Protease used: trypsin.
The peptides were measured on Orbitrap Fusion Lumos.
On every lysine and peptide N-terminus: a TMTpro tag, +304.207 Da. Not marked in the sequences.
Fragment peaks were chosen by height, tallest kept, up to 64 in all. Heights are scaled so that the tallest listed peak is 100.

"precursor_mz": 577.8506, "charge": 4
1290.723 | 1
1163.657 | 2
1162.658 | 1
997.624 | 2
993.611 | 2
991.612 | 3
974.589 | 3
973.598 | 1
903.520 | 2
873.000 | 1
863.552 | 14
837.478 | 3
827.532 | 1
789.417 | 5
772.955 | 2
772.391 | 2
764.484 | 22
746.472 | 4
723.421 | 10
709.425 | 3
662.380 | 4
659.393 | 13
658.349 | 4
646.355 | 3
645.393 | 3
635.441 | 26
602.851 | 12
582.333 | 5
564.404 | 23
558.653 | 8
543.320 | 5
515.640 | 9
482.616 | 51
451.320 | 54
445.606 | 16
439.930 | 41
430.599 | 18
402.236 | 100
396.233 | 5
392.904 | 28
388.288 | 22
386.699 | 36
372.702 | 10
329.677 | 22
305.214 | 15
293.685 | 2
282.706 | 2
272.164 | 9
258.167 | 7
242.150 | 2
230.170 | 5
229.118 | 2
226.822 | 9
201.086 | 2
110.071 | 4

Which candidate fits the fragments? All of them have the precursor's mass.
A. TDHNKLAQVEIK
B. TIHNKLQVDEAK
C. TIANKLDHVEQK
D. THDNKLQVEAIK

Option D, THDNKLQVEAIK.

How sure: secure, 99%
Annotated peaks:
ion	m/z
y1	451.320
y2	564.404
y2^2	282.706
y3	635.441
y4	764.484
y5	863.552
y6	991.612
b2	543.320
b2^2	272.164
b3	658.349
b3^2	329.677
b4	772.391
b4^2	386.699
b5^2	602.851
b5^3	402.236
b6^2	659.393
b6^3	439.930
b7^2	723.421
b7^3	482.616
b8^2	772.955
b8^3	515.640
b9^2	837.478
b9^3	558.653
b10^2	873.000
b10^3	582.333
y4-H2O	746.472
y6-H2O	973.598
y6-NH3	974.589
EA internal	201.086
VE internal	229.118
LQ internal	242.150
DNK internal	662.380
immonium H	110.071
intact tag	305.214